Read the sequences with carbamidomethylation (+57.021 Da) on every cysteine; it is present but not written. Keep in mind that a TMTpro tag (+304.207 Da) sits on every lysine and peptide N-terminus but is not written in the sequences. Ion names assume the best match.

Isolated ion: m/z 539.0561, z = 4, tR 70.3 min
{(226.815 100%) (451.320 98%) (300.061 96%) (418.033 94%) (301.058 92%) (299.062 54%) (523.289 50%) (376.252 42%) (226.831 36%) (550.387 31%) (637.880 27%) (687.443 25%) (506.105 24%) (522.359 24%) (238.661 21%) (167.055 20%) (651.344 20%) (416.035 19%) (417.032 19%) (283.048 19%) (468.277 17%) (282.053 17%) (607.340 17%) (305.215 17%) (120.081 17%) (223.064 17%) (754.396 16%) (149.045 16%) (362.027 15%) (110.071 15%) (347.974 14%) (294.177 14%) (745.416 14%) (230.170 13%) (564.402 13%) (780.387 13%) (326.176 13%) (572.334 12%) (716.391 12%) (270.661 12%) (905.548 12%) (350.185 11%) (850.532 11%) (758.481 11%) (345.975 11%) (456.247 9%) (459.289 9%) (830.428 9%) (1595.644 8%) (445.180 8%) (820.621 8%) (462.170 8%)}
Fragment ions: 110.07 (Imm-H), 120.08 (Imm-F), 305.22 (whole tag), 376.25 (b1), 451.32 (y1), 459.29 (b2-CH4SO), 523.29 (b2), 550.39 (y2), 637.88 (y8++), 651.34 (b3), 687.44 (y3), 716.39 (b4-CH4SO), 758.48 (y4), 780.39 (b4), 905.55 (y5)
Candidate peptides:
1) AM[Oxidation]QEVLQQFAHVK	confident
Modifications: oxidation on M2
Elemental formula: C84[13C]14H159N21[15N]4O26S
Mass error: -0.3 ppm
Explained intensity: 30%
Backbone bonds with an ion: 10 of 12
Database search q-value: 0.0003
Residues the ladder does not order: L6-Q8

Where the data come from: Peptides were generated by digestion with trypsin. The data come from Orbitrap Fusion Lumos.